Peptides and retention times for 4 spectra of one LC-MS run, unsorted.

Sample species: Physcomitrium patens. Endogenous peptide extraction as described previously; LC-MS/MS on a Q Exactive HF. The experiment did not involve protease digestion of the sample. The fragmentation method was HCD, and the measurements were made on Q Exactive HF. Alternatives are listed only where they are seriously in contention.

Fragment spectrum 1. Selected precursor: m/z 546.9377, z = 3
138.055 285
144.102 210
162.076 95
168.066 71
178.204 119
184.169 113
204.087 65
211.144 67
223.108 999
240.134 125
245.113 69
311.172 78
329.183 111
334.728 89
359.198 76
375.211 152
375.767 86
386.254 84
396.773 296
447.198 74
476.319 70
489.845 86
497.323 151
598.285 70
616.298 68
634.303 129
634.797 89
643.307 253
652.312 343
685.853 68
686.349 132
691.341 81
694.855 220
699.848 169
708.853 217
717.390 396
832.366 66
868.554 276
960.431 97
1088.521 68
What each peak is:
y2+ +FG	223.11
y14++	691.34
b3+ +EKA	329.18
b6+ +SEA	616.30
b8+ +SE	832.37
b10+ +GA	960.43
b11+ +K	1088.52
b13++ +NT	652.31
b14++ +I	708.85
b2-H2O+	240.13
b3-H2O+	311.17
b6-H2O+	598.29
b13-H2O++	643.31
b14-H2O++	699.85
ID: EKASEASEGAKNTIFG
Match confidence: confident
Recorded at 27.4 min

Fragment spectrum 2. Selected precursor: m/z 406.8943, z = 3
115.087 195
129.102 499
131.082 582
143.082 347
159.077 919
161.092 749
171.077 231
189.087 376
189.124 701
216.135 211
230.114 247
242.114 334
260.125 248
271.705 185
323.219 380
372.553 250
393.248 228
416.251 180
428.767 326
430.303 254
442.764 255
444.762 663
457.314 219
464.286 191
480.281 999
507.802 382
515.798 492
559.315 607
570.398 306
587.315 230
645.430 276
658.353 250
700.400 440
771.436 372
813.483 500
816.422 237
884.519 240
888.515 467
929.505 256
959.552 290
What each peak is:
y2+ +VA	189.12
y10+	888.52
y10++	444.76
y11+ +A	959.55
y11++	480.28
b2+ +GT	159.08
b3+ +T	260.13
b8+	658.35
b10+ +TG	816.42
b11+ +L	929.51
b3-H2O+	242.11
a2+	131.08
internal AGT	230.11
ID: GTTAAKAGTGLTVA
Match confidence: confident
Recorded at 14.8 min

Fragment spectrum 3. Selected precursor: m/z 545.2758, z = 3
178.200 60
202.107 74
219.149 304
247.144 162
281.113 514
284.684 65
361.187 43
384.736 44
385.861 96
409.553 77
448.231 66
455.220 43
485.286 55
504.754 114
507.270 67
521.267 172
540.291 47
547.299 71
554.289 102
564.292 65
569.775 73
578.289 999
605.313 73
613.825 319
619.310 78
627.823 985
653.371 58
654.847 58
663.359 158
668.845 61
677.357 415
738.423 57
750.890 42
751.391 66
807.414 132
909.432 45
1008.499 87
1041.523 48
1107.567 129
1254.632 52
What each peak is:
y2+ +FD	281.11
b2+ +FV	247.14
b3+ +N	361.19
b7+	807.41
b9+ +PH	1041.52
b9++	521.27
b10++ +N	578.29
b11+ +V	1254.63
b11++	627.82
b12++ +V	677.36
b13++ +F	750.89
b10-NH3++	569.78
b11-NH3++	619.31
b12-NH3++	668.85
a2+	219.15
internal PHNV	448.23
internal PHNVV	547.30
b13++ isotope	751.39
ID: FVNNKGFPHNVVFD
Match confidence: confident
Recorded at 47.6 min

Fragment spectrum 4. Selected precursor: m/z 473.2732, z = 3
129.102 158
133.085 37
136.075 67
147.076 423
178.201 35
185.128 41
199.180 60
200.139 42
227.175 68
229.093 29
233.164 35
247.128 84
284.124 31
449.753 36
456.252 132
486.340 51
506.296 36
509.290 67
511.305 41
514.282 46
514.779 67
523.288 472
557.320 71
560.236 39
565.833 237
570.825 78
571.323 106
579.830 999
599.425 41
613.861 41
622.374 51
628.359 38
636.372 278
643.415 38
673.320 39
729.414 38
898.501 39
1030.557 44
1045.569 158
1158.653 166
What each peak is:
y2+ +AG	147.08
b2++ +KK	129.10
b4+ +TK	486.34
b8+	898.50
b8++	449.75
b9+ +F	1045.57
b9++	523.29
b10+ +I	1158.65
b10++	579.83
b11++ +I	636.37
b9-H2O++	514.28
b9-NH3++	514.78
b10-H2O++	570.83
b10-NH3++	571.32
internal IA	185.13
internal II-CO	199.18
internal II	227.18
internal PAD	284.12
internal PADEF	560.24
internal PADEFI	673.32
ID: KKTKPADEFIIAG
Match confidence: confident
Recorded at 31.0 min